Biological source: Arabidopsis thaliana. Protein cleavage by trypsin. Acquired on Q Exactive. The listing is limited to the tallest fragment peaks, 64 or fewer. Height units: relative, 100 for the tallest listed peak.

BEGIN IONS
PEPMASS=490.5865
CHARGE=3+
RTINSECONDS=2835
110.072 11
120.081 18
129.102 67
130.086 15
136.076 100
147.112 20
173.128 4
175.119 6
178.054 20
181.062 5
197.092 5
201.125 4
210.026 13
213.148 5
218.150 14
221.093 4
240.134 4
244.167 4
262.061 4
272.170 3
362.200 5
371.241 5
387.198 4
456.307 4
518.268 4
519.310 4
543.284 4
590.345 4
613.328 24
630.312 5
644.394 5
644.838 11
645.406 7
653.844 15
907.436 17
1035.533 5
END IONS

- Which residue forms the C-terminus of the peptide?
  Lysine, i.e. K.

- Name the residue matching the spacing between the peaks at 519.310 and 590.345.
  Difference 71.035, in line with alanine (A) (residue mass 71.037).

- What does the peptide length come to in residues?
  Number of residues: 14.

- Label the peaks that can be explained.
  * 147.11 = y1
* 218.15 = y2
* 519.31 = y5
* 590.35 = y6
* 907.44 = y9
* 1035.53 = y10
* 518.27 = y10++
* 653.84 = y13++
* 221.09 = b2
* 129.10 = y1-H2O
* 130.09 = y1-NH3
* 201.13 = y2-NH3
* 644.84 = y13-H2O++
* 136.08 = Y immonium

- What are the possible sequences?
  YGTLKSDDATTVAK
Confidence in the match: near certain